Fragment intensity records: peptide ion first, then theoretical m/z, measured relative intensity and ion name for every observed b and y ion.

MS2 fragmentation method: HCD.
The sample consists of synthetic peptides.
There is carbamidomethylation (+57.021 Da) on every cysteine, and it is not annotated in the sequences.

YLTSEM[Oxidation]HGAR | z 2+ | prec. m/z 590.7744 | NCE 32
175.119:9.0 y(1)
277.155:44.0 b(2)
303.178:15.0 y(3)
358.661:2.0 y(6)++
378.202:4.0 b(3)
402.177:17.0 y(7)++
440.236:15.0 y(4)
452.701:60.0 y(8)++
509.243:20.0 y(9)++
587.272:14.0 y(5)
716.314:10.0 y(6)
803.346:34.0 y(7)
904.394:100.0 y(8)
1017.478:7.0 y(9)

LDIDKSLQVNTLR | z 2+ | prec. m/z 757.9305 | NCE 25
175.119:12.0 y(1)
229.118:16.0 b(2)
288.203:5.0 y(2)
342.202:6.0 b(3)
389.251:6.0 y(3)
457.229:26.0 b(4)
503.294:19.0 y(4)
529.819:38.0 y(9)++
585.324:19.0 b(5)
587.333:30.0 y(10)++
602.362:22.0 y(5)
643.875:100.0 y(11)++
672.356:17.0 b(6)
701.388:22.0 y(12)++
730.421:39.0 y(6)
785.440:15.0 b(7)
843.505:35.0 y(7)
913.499:11.0 b(8)
930.537:90.0 y(8)
1012.567:8.0 b(9)
1058.632:16.0 y(9)
1173.659:15.0 y(10)
1286.743:2.0 y(11)
1340.742:4.0 b(12)

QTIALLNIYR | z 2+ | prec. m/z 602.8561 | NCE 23
175.119:8.2 y(1)
230.114:28.6 b(2)
338.182:18.4 y(2)
343.198:12.2 b(3)
414.235:12.2 b(4)
431.761:8.2 y(7)++
451.266:10.2 y(3)
488.303:10.2 y(8)++
527.319:6.1 b(5)
565.309:63.3 y(4)
640.403:2.0 b(6)
678.393:100.0 y(5)
791.477:53.1 y(6)
862.515:61.2 y(7)
975.599:38.8 y(8)
1076.646:4.1 y(9)

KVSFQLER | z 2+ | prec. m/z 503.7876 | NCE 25
175.119:6.0 y(1)
228.171:11.0 b(2)
304.162:2.0 y(2)
315.203:2.0 b(3)
417.246:3.0 y(3)
439.740:1.0 y(7)++
545.304:6.0 y(4)
692.373:9.0 y(5)
779.405:100.0 y(6)
832.456:4.0 b(7)
878.473:46.0 y(7)

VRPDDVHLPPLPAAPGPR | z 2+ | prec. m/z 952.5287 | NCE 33
175.119:7.0 y(1)
256.177:25.0 b(2)
426.246:13.0 y(4)
468.257:55.0 b(4)
486.785:4.0 y(10)++
497.283:4.0 y(5)
583.283:77.0 b(5)
620.346:4.0 b(11)++
665.373:7.0 y(7)
682.352:7.0 b(6)
704.391:5.0 b(13)++
819.411:17.0 b(7)
932.495:32.0 b(8)
972.562:100.0 y(10)
1222.705:20.0 y(12)
1239.684:7.0 b(11)
1321.774:52.0 y(13)
1407.774:6.0 b(13)
1436.801:32.0 y(14)
1478.811:11.0 b(14)
1648.881:18.0 y(16)

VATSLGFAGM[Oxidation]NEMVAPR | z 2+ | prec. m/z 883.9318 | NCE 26
175.119:7.0 y(1)
272.172:59.0 y(2)
343.209:83.0 y(3)
359.193:6.0 b(4)
442.277:7.0 y(4)
472.277:9.0 b(5)
529.298:6.0 b(6)
573.318:19.0 y(5)
676.366:7.0 b(7)
702.360:6.0 y(6)
704.839:16.0 y(13)++
747.404:7.0 b(8)
748.355:7.0 y(14)++
798.879:7.0 y(15)++
1020.460:86.0 y(9)
1091.497:67.0 y(10)
1238.566:30.0 y(11)
1295.587:100.0 y(12)
1408.671:7.0 y(13)

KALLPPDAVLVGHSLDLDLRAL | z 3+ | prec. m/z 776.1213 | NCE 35
132.102:2.0 y(1)
200.139:6.0 b(2)
313.223:18.0 b(3)
359.240:5.0 y(3)
403.742:1.0 b(8)++
426.307:36.0 b(4)
472.324:66.0 y(4)
523.360:1.0 b(5)
576.822:6.0 y(10)++
587.351:5.0 y(5)
605.333:3.0 y(11)++
654.867:2.0 y(12)++
700.435:15.0 y(6)
711.409:3.0 y(13)++
735.440:2.0 b(7)
760.943:2.0 y(14)++
796.462:4.0 y(15)++
806.477:4.0 b(8)
815.462:7.0 y(7)
853.975:3.0 y(16)++
902.502:15.0 y(17)++
905.545:6.0 b(9)
928.020:1.0 b(18)++
928.546:10.0 y(8)
951.028:100.0 y(18)++
1007.570:4.0 y(19)++
1015.578:19.0 y(9)
1018.630:2.0 b(10)
1152.637:9.0 y(10)
1174.719:3.0 b(12)
1209.659:28.0 y(11)
1308.727:11.0 y(12)
1421.811:7.0 y(13)

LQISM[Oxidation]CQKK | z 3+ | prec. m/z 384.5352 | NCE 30
147.113:72.0 y(1)
242.150:42.0 b(2)
275.208:20.0 y(2)
355.670:19.0 y(5)++
399.186:100.0 y(6)++
403.266:10.0 y(3)
455.728:43.0 y(7)++
503.246:26.0 b(8)++
519.757:10.0 y(8)++
563.297:48.0 y(4)
710.332:25.0 y(5)
797.364:99.0 y(6)

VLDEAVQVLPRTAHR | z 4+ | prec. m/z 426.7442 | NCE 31
175.119:30.0 y(1)
213.160:9.0 b(2)
312.178:2.0 y(2)
328.187:10.0 b(3)
369.212:38.0 y(6)++
425.754:35.0 y(7)++
457.229:6.0 b(4)
475.288:81.0 y(8)++
484.263:6.0 y(4)
528.266:16.0 b(5)
539.317:100.0 y(9)++
588.852:17.0 y(10)++
624.370:24.0 y(11)++
627.335:4.0 b(6)
688.891:9.0 y(12)++
737.417:4.0 y(6)
746.405:10.0 y(13)++
755.393:2.0 b(7)

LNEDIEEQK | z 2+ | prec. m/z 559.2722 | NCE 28
147.113:18.0 y(1)
228.134:56.0 b(2)
275.171:13.0 y(2)
357.177:12.0 b(3)
404.214:14.0 y(3)
472.204:10.0 b(4)
502.730:8.0 y(8)++
533.257:41.0 y(4)
585.288:3.0 b(5)
646.341:30.0 y(5)
714.330:3.0 b(6)
761.368:47.0 y(6)
890.410:100.0 y(7)
1004.453:46.0 y(8)

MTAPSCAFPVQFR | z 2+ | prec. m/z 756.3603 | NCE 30
175.119:5.0 y(1)
233.095:8.0 b(2)
304.133:3.0 b(3)
322.187:6.0 y(2)
450.246:7.0 y(3)
512.755:5.0 y(8)++
549.314:1.0 y(4)
604.798:74.0 y(10)++
640.316:28.0 y(11)++
646.367:100.0 y(5)
793.436:46.0 y(6)
864.473:35.0 y(7)
1024.503:27.0 y(8)
1111.535:35.0 y(9)
1208.588:59.0 y(10)
1279.625:11.0 y(11)
1380.673:3.0 y(12)

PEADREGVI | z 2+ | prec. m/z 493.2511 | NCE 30
227.103:49.0 b(2)
298.140:13.0 b(3)
413.167:9.0 b(4)
573.336:31.0 y(5)
688.362:24.0 y(6)
759.400:100.0 y(7)
888.442:64.0 y(8)

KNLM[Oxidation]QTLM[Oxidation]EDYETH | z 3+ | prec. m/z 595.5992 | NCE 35
156.077:100.0 y(1)
252.136:2.0 b(4)++
257.124:17.0 y(2)
356.229:3.0 b(3)
366.689:7.0 b(6)++
386.167:4.0 y(3)
470.671:2.0 y(7)++
503.265:5.0 b(4)
549.230:6.0 y(4)
631.323:3.0 b(5)
664.257:5.0 y(5)
732.371:7.0 b(6)
793.300:6.0 y(6)
845.455:3.0 b(7)
940.335:6.0 y(7)